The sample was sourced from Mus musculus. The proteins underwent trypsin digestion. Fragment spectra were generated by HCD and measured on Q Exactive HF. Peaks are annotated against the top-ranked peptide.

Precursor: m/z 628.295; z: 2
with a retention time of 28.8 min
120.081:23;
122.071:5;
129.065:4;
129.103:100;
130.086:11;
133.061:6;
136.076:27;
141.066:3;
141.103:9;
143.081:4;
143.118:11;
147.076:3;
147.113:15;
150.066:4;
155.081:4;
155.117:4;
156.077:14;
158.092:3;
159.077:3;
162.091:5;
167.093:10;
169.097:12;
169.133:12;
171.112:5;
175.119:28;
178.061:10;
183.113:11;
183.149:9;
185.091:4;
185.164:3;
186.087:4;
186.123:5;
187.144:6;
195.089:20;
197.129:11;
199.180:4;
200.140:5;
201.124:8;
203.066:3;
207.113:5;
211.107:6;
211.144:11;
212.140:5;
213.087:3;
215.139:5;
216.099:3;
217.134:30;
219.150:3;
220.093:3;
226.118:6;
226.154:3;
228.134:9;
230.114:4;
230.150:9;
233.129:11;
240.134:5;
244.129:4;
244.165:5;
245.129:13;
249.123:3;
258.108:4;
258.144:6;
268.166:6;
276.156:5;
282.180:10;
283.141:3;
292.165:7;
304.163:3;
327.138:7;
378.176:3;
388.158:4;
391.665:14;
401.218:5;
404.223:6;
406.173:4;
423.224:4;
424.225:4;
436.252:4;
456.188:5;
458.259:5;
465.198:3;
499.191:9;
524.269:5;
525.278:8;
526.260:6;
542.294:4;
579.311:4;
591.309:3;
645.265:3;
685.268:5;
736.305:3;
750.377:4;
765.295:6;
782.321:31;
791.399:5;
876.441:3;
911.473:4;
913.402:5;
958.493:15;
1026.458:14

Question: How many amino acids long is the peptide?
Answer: The peptide is 11 residues long.

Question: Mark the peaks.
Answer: 156.077 = y1 +H; 327.138 = y3 +GN; 499.191 = y5 +GD; 685.268 = y6 +W; 782.321 = y7 +P; 391.665 = y7++; 465.198 = y8++ +F; 230.150 = b2 +TK; 765.295 = y7-NH3; 456.188 = y8-H2O++; 212.140 = b2-H2O; 120.081 = Imm-F

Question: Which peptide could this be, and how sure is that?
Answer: TKPFPWGDGNH
Match probability: 0.98

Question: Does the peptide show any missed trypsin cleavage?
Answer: There are none.

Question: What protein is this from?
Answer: Cytochrome c oxidase subunit 6A1, mitochondrial (Cox6a1, P43024), residues 83 to 93.

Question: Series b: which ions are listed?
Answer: b2.

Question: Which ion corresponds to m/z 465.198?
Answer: The ion observed at m/z 465.198 is y8++. It represents the last 8 residues (FPWGDGNH), charge 2+.